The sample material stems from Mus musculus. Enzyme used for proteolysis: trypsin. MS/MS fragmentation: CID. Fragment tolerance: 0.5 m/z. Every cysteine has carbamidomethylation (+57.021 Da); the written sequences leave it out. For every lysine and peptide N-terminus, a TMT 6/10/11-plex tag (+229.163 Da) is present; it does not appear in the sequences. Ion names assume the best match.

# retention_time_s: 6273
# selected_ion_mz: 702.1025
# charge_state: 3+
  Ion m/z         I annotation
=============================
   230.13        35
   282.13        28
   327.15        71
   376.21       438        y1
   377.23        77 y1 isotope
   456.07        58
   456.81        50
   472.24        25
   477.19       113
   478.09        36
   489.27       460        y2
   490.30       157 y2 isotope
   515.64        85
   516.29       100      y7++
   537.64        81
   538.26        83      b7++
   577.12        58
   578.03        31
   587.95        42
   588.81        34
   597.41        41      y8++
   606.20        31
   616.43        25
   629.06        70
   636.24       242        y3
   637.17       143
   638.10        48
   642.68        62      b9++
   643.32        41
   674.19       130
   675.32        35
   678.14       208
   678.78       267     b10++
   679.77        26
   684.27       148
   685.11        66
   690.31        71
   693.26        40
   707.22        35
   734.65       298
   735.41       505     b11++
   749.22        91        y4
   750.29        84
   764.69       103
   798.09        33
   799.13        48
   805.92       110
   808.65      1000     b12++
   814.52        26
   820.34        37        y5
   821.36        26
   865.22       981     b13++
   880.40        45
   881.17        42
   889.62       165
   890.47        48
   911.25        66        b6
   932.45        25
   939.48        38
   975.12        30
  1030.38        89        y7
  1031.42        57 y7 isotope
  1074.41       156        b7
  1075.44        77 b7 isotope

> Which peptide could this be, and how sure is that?
LQQAQLYPIAIFIK
Reliability: 99%

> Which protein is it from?
Disks large homolog 3 (Dlg3, P70175), residues 763 to 776.

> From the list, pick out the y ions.
y1, y2, y3, y4, y5, y7 and y8.

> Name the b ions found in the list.
b6, b7, b9, b10, b11, b12 and b13.

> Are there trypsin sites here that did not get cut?
No missed sites.